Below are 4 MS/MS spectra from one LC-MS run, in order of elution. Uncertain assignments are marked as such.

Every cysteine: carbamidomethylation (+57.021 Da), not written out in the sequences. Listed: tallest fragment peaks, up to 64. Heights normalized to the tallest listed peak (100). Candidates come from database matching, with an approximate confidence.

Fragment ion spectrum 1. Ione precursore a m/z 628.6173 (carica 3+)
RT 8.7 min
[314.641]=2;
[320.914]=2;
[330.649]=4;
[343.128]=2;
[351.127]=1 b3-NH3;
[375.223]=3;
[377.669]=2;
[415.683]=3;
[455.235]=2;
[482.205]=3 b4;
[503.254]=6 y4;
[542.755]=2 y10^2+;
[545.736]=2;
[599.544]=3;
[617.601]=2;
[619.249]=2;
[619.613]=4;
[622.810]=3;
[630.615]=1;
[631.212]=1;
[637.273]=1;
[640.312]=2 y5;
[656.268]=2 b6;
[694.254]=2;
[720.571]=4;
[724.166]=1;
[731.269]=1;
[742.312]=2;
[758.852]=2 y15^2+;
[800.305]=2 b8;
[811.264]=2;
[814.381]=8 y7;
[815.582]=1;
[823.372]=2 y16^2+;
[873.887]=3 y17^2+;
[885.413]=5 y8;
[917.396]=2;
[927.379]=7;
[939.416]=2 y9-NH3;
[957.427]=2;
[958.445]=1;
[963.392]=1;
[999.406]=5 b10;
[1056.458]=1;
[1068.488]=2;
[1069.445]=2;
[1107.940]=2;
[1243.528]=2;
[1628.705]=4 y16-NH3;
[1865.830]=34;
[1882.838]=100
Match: HTQ(deam)NSSSGQAASSHEQAR (prob. 35%); HTQNSSSGQAASSHEQAR at M+1 (prob. 30%); HTQN(deam)SSSGQAASSHEQAR (prob. 25%)

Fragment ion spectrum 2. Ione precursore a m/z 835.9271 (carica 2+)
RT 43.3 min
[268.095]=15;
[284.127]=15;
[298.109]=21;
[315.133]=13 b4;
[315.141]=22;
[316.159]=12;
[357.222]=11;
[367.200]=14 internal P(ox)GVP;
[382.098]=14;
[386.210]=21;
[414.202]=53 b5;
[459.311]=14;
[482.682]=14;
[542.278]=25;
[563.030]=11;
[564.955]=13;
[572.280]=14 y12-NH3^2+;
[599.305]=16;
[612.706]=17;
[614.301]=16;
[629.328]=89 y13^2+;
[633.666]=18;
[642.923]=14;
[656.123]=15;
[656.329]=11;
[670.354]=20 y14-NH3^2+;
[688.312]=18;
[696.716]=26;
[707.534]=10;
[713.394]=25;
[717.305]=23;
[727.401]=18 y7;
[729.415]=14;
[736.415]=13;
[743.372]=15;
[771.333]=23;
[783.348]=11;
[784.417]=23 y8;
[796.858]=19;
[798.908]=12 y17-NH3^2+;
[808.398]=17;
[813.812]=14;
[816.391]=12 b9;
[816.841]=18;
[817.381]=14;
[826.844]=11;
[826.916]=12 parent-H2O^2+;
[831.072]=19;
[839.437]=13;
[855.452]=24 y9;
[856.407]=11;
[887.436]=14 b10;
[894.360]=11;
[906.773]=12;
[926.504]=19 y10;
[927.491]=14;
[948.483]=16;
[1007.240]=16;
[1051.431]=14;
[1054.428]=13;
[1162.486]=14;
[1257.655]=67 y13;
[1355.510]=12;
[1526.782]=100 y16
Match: GSP(ox)GVPSFAAGPPISEGK (prob. 40%)

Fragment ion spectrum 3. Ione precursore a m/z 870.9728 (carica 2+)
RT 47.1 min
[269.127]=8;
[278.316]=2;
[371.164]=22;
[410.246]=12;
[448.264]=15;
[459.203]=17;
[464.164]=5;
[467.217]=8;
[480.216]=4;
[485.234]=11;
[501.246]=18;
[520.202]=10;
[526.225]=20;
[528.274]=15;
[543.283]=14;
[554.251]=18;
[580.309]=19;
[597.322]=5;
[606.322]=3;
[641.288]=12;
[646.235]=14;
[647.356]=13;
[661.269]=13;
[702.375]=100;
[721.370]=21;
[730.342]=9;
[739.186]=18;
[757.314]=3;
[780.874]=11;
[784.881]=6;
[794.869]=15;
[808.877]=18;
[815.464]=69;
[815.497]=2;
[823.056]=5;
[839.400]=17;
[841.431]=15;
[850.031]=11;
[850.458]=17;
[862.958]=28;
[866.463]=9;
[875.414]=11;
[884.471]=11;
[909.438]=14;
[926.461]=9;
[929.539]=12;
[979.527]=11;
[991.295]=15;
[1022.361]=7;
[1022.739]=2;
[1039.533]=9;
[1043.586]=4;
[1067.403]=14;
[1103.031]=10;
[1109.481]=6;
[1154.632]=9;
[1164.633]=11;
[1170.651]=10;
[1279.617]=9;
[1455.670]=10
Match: unassigned

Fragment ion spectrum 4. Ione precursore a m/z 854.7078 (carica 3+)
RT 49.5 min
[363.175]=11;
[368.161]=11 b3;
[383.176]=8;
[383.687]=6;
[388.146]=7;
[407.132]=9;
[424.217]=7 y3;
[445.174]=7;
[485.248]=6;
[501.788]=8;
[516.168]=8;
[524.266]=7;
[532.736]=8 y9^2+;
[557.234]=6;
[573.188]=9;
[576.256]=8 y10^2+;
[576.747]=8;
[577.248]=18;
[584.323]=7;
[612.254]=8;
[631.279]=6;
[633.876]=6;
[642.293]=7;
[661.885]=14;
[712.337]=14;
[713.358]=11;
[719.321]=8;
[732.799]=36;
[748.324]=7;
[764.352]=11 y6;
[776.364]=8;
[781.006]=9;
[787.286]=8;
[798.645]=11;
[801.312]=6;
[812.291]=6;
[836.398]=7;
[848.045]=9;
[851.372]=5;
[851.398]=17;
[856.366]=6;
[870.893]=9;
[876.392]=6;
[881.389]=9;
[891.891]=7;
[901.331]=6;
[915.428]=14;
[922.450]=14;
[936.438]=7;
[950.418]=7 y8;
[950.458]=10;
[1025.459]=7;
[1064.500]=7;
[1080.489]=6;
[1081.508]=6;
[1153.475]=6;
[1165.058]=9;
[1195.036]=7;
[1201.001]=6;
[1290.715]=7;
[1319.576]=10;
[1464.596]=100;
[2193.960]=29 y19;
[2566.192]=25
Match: GFYPSDISVEWESNGQ(deam)PENNYK at M+1 (prob. 15%); GFYPSDISVEWESN(deam)GQPEN(deam)NYK (prob. 10%); GFYPSDISVEWESN(deam)GQ(deam)PENNYK (prob. 5%); GFYPSDISVEWESN(deam)GQPENNYK at M+1 (prob. 5%)

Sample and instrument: Enzyme: trypsin. Instrument for these spectra: Q Exactive.